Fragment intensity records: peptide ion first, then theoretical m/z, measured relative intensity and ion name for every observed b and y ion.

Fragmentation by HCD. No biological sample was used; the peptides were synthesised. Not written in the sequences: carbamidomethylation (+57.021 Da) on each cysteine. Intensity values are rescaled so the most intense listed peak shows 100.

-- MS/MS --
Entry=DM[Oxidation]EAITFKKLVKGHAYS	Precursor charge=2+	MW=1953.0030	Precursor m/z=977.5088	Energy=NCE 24
263.070   7 = b2
392.112   10 = b3
463.149   32 = b4
477.209   9 = y4
534.231   35 = y5
576.233   9 = b5
662.326   29 = y6
677.281   6 = b6
689.896   6 = y12^2
761.394   13 = y7
781.956   20 = y14^2
807.937   40 = b14^2
843.456   72 = b15^2
846.478   14 = y15^2
874.478   14 = y8
919.995   46 = y16^2
924.987   100 = b16^2
1002.573   19 = y9
1080.539   6 = b9
1130.668   12 = y10
1193.623   7 = b10
1277.736   13 = y11
1292.692   15 = b11
1378.784   17 = y12
1420.787   10 = b12

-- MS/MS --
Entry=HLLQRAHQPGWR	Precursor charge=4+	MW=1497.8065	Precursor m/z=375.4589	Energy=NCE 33
175.119   36 = y1
251.150   47 = b2
258.140   28 = y4^2
286.168   10 = b7^3
324.701   16 = b5^2
328.854   6 = b8^3
360.219   15 = b6^2
361.198   15 = y2
364.234   5 = b3
418.220   70 = y3
426.217   2 = y7^2
428.749   35 = b7^2
492.293   2 = b4
492.778   6 = b8^2
504.268   1 = y8^2
515.273   100 = y4
568.297   2 = y9^2
569.815   1 = b10^2
624.839   3 = y10^2
643.331   3 = y5
648.394   4 = b5
719.431   18 = b6
856.490   5 = b7

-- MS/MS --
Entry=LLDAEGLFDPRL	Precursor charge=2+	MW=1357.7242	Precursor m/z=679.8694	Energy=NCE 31
227.175   13 = b2
342.202   17 = b3
385.256   100 = y3
413.239   5 = b4
500.283   3 = y4
542.282   2 = b5
599.304   5 = b6
647.351   9 = y5
712.388   2 = b7
760.435   4 = y6
817.457   26 = y7
946.499   13 = y8
1017.536   9 = y9
1132.563   23 = y10
1245.647   2 = y11

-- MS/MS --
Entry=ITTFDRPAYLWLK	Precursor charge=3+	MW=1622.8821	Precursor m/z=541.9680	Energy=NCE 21
147.113   1 = y1
215.139   19 = b2
523.811   2 = y8^2
581.324   4 = y9^2
654.859   12 = y10^2
705.382   100 = y11^2
755.906   48 = y12^2

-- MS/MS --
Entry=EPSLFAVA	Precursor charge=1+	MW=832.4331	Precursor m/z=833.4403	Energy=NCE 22
189.123   1 = y2
314.135   1 = b3
407.229   5 = y4
427.219   10 = b4
520.313   2 = y5
574.287   26 = b5
645.324   53 = b6
744.393   100 = b7

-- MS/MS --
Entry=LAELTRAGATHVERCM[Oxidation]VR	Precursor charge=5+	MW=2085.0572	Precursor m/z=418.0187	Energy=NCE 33
175.119   29 = y1
185.128   16 = b2
274.187   5 = y2
368.180   16 = y8^3
369.181   9 = y5^2
401.862   4 = y9^3
433.702   11 = y6^2
468.227   2 = y12^3
483.236   36 = y7^2
520.261   20 = y13^3
551.766   18 = y8^2
553.944   35 = y14^3
555.955   5 = b15^3
591.638   100 = y15^3
602.290   7 = y9^2
634.653   44 = y16^3
666.319   5 = y11^2
701.838   9 = y12^2

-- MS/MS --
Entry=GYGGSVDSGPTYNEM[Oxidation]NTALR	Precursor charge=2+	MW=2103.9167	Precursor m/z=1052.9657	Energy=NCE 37
175.119   100 = y1
221.092   42 = b2
278.114   40 = b3
288.203   33 = y2
335.135   21 = b4
359.240   45 = y3
422.167   24 = b5
460.288   30 = y4
574.331   42 = y5
721.366   25 = y6
850.409   21 = y7
964.452   51 = y8
1127.515   34 = y9
1228.563   10 = y10
1325.615   28 = y11
1382.637   22 = y12
1469.669   9 = y13
1584.696   24 = y14

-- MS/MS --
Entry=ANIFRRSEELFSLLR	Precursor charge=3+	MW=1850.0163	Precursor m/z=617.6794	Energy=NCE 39
175.119   100 = y1
186.087   55 = b2
288.203   9 = y2
299.171   7 = b3
318.197   2 = y5^2
379.725   11 = b6^2
401.287   10 = y3
423.241   3 = b7^2
487.762   18 = b8^2
488.319   41 = y4
552.283   26 = b9^2
602.341   3 = b5
608.825   15 = b10^2
625.349   9 = y10^2
635.388   50 = y5
682.359   16 = b11^2
725.875   44 = b12^2
748.472   22 = y6
758.442   2 = b6
776.933   2 = y12^2
782.418   26 = b13^2
833.475   1 = y13^2
838.960   9 = b14^2
877.514   13 = y7
1006.557   4 = y8
1093.589   6 = y9

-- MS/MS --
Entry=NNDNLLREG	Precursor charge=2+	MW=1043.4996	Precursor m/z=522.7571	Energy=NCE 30
205.082   5 = y2
229.093   38 = b2
344.120   15 = b3
361.183   89 = y3
420.720   2 = b7^2
458.163   8 = b4
465.736   3 = y8^2
474.267   100 = y4
485.241   1 = b8^2
571.247   9 = b5
587.351   42 = y5
701.394   75 = y6
816.421   85 = y7
840.432   5 = b7
930.464   10 = y8

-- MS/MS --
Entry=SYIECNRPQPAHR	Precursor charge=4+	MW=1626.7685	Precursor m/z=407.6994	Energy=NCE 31
175.119   24 = y1
240.638   5 = y4^2
251.103   11 = b2
312.178   7 = y2
379.189   1 = y9^3
383.215   5 = y3
431.244   8 = y7^2
480.268   25 = y4
488.265   17 = y8^2
568.281   71 = y9^2
632.802   100 = y10^2
689.344   4 = y11^2
705.379   10 = y6

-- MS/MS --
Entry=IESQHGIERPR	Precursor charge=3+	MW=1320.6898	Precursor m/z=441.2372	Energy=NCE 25
243.134   12 = b2
364.214   3 = y6^2
432.744   8 = y7^2
496.773   5 = y8^2
540.289   100 = y9^2
604.810   65 = y10^2

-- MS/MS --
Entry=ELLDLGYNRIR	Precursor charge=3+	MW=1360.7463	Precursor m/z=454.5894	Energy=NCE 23
243.134   4 = b2
361.209   3 = y5^2
389.720   44 = y6^2
446.262   43 = y7^2
503.775   100 = y8^2
560.317   68 = y9^2
616.859   3 = y10^2